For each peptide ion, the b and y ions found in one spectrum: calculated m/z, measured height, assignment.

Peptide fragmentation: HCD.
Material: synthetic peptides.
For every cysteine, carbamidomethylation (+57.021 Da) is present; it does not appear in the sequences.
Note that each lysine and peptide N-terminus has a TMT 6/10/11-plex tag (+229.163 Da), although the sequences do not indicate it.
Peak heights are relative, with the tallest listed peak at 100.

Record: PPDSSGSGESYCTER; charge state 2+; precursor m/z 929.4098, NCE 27
175.12	22	y1
327.22	2	b1
539.30	100	b3
565.24	3	y4
626.33	4	b4
713.37	5	b5
770.39	2	b6
815.34	21	y6
857.42	3	b7
1043.48	14	b9
1232.48	3	y11
1293.58	5	b11
1319.52	42	y12
1453.61	4	b12
1531.60	8	y14
1683.70	5	b14

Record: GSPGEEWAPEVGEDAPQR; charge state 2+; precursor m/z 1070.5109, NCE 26
175.12	5	y1
287.19	5	b1
374.22	27	b2
400.23	8	y3
471.28	100	b3
528.30	2	b4
586.29	7	y5
657.34	12	b5
772.36	7	y7
786.38	14	b6
871.43	8	y8
883.90	5	y16²⁺
972.46	8	b7
1043.50	27	b8
1097.52	25	y10
1168.56	7	y11
1269.59	3	b10
1354.64	4	y12
1368.66	2	b11
1483.68	2	y13
1669.75	9	y15

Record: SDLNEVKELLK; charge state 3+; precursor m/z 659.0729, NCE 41
317.20	21	b1
376.28	79	y1
432.23	100	b2
489.36	40	y2
544.88	17	y5²⁺
545.31	22	b3
594.41	29	y6²⁺
602.44	42	y3
622.87	33	b7²⁺
658.93	24	y7²⁺
687.39	69	b8²⁺
715.95	19	y8²⁺
731.49	37	y4
743.93	42	b9²⁺
772.49	37	y9²⁺
788.40	63	b5
800.47	24	b10²⁺
830.01	16	y10²⁺
887.47	31	b6
1088.74	8	y5
1187.81	1	y6
1244.73	2	b7

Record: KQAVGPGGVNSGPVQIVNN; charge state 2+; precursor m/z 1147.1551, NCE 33
133.06	1	y1
247.10	11	y2
346.17	6	y3
459.26	2	y4
587.31	5	y5
587.43	13	b1
626.89	8	b9²⁺
683.91	14	b10²⁺
715.49	11	b2
727.43	15	b11²⁺
755.94	45	b12²⁺
783.44	3	y7
786.52	21	b3
804.47	7	b13²⁺
854.00	52	b14²⁺
885.59	41	b4
918.03	100	b15²⁺
927.49	2	y9
942.61	18	b5
974.57	37	b16²⁺
1024.11	16	b17²⁺
1041.53	1	y10
1081.13	8	b18²⁺
1096.69	4	b7
1153.71	6	b8
1252.78	11	b9
1366.82	10	b10
1408.72	2	y15
1453.85	6	b11
1510.87	7	b12
1707.00	3	b14

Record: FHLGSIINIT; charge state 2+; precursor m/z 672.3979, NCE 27
233.15	2	y2
347.19	2	y3
386.22	6	b5²⁺
442.76	14	b6²⁺
460.28	1	y4
499.31	17	b7²⁺
514.30	2	b2
556.33	100	b8²⁺
612.87	40	b9²⁺
627.38	2	b3
684.40	1	b4
771.44	4	b5
884.52	9	b6
997.60	14	b7
1111.65	7	b8

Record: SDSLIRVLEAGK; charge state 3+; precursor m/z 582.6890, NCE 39
217.15	2	y2²⁺
252.67	3	y3²⁺
317.20	8	b1
376.28	15	y1
432.23	62	b2
433.30	52	y2
451.27	58	b6²⁺
500.80	8	b7²⁺
501.32	9	y7²⁺
504.33	83	y3
519.26	19	b3
557.35	10	b8²⁺
557.86	10	y8²⁺
614.40	5	y9²⁺
621.87	35	b9²⁺
632.35	75	b4
633.38	67	y4
657.38	7	b10²⁺
657.92	100	y10²⁺
685.90	7	b11²⁺
715.43	9	y11²⁺
745.43	20	b5
746.46	41	y5
845.53	24	y6
901.53	2	b6

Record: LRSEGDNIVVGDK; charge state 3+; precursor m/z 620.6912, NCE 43
250.18	5	b2²⁺
293.70	2	b3²⁺
343.25	6	b1
358.22	5	b4²⁺
376.28	67	y1
386.73	2	b5²⁺
444.24	100	b6²⁺
491.30	12	y2
499.36	3	b2
501.26	66	b7²⁺
544.81	10	y8²⁺
548.32	64	y3
557.81	14	b8²⁺
607.34	4	b9²⁺
647.39	43	y4
715.43	3	b4
746.46	12	y5
772.45	2	b5
887.48	27	b6
1001.52	27	b7
1088.61	3	y8
1114.61	3	b8

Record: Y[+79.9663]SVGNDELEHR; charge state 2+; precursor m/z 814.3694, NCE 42
175.12	100	y1
312.18	79	y2
441.22	10	y3
473.20	34	b1
554.30	16	y4
560.23	18	b2
659.30	21	b3
683.35	40	y5
716.32	8	b4
830.36	13	b5
945.39	31	b6
969.44	14	y8
1068.51	7	y9
1074.43	20	b7
1155.54	10	y10

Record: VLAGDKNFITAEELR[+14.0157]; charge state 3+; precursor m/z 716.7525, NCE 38
189.13	77	y1
302.22	100	y2
329.24	72	b1
431.26	19	y3
442.32	35	b2
513.36	19	b3
521.84	7	b6²⁺
560.30	4	y4
570.38	6	b4
578.86	23	b7²⁺
631.34	10	y5
652.39	34	b8²⁺
685.41	43	b5
708.93	19	b9²⁺
732.42	47	y10²⁺
759.46	14	b10²⁺
794.98	8	b11²⁺
818.45	9	y12²⁺
845.47	17	y7
853.97	9	y13²⁺
859.50	14	b12²⁺
910.51	24	y14²⁺
924.02	18	b13²⁺
980.56	3	b14²⁺
992.54	7	y8
1106.58	5	y9